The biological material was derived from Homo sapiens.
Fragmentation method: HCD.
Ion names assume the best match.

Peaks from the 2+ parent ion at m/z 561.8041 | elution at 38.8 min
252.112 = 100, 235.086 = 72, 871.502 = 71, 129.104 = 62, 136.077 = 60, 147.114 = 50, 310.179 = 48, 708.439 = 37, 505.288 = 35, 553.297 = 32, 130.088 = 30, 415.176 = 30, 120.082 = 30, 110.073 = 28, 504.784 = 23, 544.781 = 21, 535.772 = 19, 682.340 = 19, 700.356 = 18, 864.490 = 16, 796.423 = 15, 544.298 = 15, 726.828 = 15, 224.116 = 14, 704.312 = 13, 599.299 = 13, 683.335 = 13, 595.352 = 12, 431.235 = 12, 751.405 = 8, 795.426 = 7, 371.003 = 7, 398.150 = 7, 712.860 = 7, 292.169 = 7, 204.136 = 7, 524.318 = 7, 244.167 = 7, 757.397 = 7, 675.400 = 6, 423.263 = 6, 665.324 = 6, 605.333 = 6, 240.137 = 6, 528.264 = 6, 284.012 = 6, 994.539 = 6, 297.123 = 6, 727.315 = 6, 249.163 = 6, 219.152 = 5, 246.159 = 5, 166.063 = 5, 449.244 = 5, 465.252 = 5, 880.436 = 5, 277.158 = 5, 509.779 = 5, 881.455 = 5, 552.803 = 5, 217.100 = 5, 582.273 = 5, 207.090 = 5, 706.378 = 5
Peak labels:
- y1, 147.114
- y2, 310.179
- y3, 423.263
- y4, 524.318
- y5, 595.352
- y6, 708.439
- y7, 871.502
- y8++, 504.784
- b2, 252.112
- b3, 415.176
- b4, 528.264
- b5, 599.299
- b6, 700.356
- y1-H2O, 129.104
- y1-NH3, 130.088
- y2-H2O, 292.169
- b2-NH3, 235.086
- b3-NH3, 398.150
- b5-NH3, 582.273
- b6-H2O, 682.340
- b7-H2O, 795.426
- a2, 224.116
- p-H2O++, 552.803
- p-NH3++, 553.297
- int YL-CO, 249.163
- int YL, 277.158
- int YLAT, 449.244
- immonium H, 110.073
- immonium Y, 136.077
Suggested sequence: NHYLATLYK (secure, 99%)
Mods: none | Elemental formula: C53H79N13O14 | Theoretical neutral mass: 1121.5869 Da | Precursor error: +6.0 ppm | Share of listed intensity explained: 70% | Protein's organism: Homo sapiens